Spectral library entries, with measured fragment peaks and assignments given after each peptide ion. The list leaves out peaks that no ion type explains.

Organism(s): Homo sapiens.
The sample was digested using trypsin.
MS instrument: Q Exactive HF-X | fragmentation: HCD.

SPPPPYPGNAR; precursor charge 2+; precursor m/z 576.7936
-----
136.075 (5) immonium Y
157.097 (100) a2
167.118 (6) int PP-CO
175.118 (5) y1
185.092 (68) b2
195.113 (13) int PP
264.134 (8) b3-H2O
282.144 (18) b3
387.698 (7) y7^2
436.225 (73) y8^2
484.750 (48) y9^2
514.274 (15) y5
533.279 (12) y10^2
774.390 (28) y7
871.441 (43) y8
968.495 (68) y9
-----
Confidence in the match: 0.99

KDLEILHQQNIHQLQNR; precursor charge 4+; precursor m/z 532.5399
-----
175.119 (57) y1
358.159 (44) int DLE
398.214 (43) y6^2
417.219 (40) y3
510.276 (32) y12^3
528.285 (98) precursor-NH3^4
528.531 (95) precursor-NH3^4 iso1
530.306 (77) y4
628.677 (35) y15^3
631.330 (51) y10-NH3^2
639.837 (28) y10^2
658.359 (91) y5
667.017 (100) y16^3
699.850 (41) y11-NH3^2
708.362 (74) y11^2
764.908 (30) y12^2
795.413 (44) y6
-----
Confidence in the match: 0.99